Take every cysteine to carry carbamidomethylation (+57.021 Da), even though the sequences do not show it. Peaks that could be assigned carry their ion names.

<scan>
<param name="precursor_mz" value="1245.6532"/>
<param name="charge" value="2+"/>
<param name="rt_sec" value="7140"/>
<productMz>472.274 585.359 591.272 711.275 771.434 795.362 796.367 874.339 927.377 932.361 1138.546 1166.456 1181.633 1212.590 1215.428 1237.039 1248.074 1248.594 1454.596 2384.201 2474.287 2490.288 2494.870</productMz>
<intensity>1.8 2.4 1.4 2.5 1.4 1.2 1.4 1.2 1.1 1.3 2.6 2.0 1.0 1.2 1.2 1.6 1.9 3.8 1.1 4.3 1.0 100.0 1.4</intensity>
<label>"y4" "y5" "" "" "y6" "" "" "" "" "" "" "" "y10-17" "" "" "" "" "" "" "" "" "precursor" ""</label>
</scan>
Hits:
#1 AIHTLWNVLDELDQAWLPVEK	0.60
Neutral mass: 2489.292 Da

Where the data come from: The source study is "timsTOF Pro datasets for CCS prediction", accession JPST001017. Sample: Escherichia coli. Experimental condition: run type: fraction series; extract: tryptic digest, SCX StageTip fractionation; fraction: SCX fraction 2. Peptides were produced with trypsin as the protease. The measurements were made on timsTOF Pro.